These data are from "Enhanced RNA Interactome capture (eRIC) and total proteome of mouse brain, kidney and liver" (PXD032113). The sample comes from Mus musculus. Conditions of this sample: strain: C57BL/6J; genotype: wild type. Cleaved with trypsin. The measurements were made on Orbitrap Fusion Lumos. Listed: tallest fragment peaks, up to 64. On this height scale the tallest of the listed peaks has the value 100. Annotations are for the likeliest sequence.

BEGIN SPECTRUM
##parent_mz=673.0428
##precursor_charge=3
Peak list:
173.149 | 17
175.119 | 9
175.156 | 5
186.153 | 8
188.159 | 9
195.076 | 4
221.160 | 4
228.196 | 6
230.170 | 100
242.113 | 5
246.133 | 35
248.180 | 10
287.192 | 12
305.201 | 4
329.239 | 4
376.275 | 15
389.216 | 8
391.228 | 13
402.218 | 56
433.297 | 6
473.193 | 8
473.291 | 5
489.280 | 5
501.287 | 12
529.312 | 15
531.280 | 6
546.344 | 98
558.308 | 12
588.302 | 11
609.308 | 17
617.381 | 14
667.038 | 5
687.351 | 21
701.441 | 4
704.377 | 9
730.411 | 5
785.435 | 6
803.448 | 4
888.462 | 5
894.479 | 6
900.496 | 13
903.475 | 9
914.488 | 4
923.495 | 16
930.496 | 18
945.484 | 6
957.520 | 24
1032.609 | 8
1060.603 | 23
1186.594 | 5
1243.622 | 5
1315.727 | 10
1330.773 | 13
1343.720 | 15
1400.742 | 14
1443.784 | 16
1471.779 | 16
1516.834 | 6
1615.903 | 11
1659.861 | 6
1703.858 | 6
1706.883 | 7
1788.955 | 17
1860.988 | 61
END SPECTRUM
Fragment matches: none
First choice: not identified
Neutral mass: 2016.107 Da